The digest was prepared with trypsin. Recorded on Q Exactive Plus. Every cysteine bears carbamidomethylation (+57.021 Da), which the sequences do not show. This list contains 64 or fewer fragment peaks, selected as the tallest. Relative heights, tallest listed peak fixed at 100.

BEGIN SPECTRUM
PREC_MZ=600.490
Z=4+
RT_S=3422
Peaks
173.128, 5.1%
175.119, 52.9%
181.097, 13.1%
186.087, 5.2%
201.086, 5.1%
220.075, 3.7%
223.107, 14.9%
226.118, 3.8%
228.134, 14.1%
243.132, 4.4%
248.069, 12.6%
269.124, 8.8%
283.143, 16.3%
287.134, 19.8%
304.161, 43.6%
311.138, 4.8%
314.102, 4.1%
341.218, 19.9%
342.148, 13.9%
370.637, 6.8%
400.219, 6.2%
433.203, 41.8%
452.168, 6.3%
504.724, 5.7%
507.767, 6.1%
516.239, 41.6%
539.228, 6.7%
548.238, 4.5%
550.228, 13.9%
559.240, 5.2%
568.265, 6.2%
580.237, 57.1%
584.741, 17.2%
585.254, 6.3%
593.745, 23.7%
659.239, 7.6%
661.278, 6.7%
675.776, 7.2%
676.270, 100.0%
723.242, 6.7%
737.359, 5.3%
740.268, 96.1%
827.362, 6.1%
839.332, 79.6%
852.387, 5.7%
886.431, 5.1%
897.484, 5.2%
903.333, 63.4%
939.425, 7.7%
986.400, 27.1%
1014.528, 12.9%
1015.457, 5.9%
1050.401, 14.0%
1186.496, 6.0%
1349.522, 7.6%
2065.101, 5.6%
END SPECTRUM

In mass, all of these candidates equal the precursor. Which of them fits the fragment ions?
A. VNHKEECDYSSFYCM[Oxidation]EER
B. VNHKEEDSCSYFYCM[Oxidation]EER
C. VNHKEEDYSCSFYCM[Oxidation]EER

Pick B, VNHKEEDSCSYFYCM[Oxidation]EER. Matched b and y ions by option: 11 for A, 16 for B and 13 for C.

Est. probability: 99%
Peak assignments:
y1 175.119
int(SC-CO) 220.075
int(SC) 248.069
int(YF-CO) 283.143
y2-NH3 287.134
y2 304.161
int(YF) 311.138
y5++ 370.637
y3 433.203
y6++ 452.168
y4-CH4SO 516.239
b9++ 550.228
y4 580.237
b10-H2O++ 584.741
b10++ 593.745
y5-CH4SO 676.270
y5-NH3 723.242
b6 737.359
y5 740.268
y6-CH4SO 839.332
b7 852.387
y6 903.333
b8 939.425
y7-CH4SO 986.400
y7 1050.401
b10 1186.496
b11 1349.522